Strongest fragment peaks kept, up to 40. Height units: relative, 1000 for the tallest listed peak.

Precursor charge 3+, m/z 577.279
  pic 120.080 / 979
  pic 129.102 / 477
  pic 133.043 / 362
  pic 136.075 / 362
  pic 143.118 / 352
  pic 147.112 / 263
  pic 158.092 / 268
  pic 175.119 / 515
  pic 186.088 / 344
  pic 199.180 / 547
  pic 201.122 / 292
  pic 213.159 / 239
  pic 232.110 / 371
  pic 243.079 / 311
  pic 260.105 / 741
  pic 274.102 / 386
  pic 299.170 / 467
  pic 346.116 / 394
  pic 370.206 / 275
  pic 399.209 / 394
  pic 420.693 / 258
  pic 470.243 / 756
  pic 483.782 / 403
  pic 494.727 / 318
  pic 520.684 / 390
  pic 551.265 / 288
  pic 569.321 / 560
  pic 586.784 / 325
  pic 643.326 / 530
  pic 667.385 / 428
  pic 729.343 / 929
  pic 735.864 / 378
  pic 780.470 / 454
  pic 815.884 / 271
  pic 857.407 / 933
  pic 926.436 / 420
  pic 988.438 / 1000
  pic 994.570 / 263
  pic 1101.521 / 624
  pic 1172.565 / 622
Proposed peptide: VC[+57.0215]NALALMQC[+57.0215]VASHR
Certainty: very strong
Modified residues: carbamidomethylation on C2 and carbamidomethylation on C10
Theoretical neutral mass: 1728.8222 Da
Intensity explained: 64%
Bonds covered: 12 of 14
Source protein: CCR4-NOT transcription complex subunit 9 (ntl-9, Q18224)
Location: 98-112
Protein's organism: Caenorhabditis elegans
Order taken from the database: N3-A4, S13-H14
Fragment ions:
y1	175.119
y3	399.209
y4	470.243
y5	569.321
y6	729.343
y7	857.407
y8	988.438
y8^2+	494.727
y9	1101.521
y9^2+	551.265
y10	1172.565
y10^2+	586.784
y11^2+	643.326
y13^2+	735.864
y14^2+	815.884
b2	260.105
y1-NH3	158.092
y7-NH3^2+	420.693
a2	232.110
int. NA	186.088
int. NAL	299.170
int. C[+57.0215]NA	346.116
int. NALA	370.206
imm C(cam)	133.043

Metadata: This one is from Caenorhabditis elegans. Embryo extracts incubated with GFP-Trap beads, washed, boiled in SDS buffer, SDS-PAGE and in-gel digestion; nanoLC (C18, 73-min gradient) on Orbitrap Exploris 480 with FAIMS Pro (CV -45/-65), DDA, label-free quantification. The proteins had been digested by trypsin. Fragmentation by HCD; spectra measured on Orbitrap Exploris 480.